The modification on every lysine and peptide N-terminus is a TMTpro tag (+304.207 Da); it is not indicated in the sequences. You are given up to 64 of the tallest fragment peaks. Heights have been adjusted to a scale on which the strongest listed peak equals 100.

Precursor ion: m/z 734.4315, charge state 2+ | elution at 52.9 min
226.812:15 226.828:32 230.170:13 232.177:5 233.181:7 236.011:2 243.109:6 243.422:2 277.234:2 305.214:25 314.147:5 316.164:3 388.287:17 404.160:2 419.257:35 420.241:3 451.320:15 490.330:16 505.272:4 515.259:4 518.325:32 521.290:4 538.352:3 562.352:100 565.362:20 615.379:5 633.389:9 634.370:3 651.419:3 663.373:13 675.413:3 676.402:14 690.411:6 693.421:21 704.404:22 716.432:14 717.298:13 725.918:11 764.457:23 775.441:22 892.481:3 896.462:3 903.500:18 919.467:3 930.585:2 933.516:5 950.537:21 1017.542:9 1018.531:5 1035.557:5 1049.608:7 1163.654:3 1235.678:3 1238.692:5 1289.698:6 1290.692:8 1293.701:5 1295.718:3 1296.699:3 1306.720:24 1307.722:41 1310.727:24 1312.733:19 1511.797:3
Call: NVWAQNK
Probability: 0.99
Modified residues: only the fixed ones; Elemental formula: C54[13C]14H108N14[15N]4O17; Intensity explained: 40%; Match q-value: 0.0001; Source protein: Putative transferase (Bd3156, Q6MIJ9); Protein positions: 345-351; Organism: Bdellovibrio bacteriovorus
Ion assignments: 419.257 [b1]; 518.325 [b2]; 305.214 [whole tag]; 764.457 [y4]; 704.404 [b3]; 775.441 [b4]; 950.537 [y5]; 693.421 [y3]; 565.362 [y2]; 903.500 [b5]; 490.330 [a2]; 451.320 [y1]; 725.918 [precursor-NH3^2]; 1017.542 [b6]; 1049.608 [y6]; 314.147 [internal AQN]; 933.516 [y5-NH3]; 675.413 [y3-H2O]

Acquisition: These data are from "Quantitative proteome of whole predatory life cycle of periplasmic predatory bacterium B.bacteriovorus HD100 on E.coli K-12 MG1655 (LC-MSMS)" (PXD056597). Sample: Bdellovibrio bacteriovorus HD100. Sample details: strain: HD100 and K-12 MG1655; material: cell pellet; genotype: wild type; medium: Ca/HEPES buffer. Enzyme used for proteolysis: trypsin. Recorded on Orbitrap Fusion Lumos.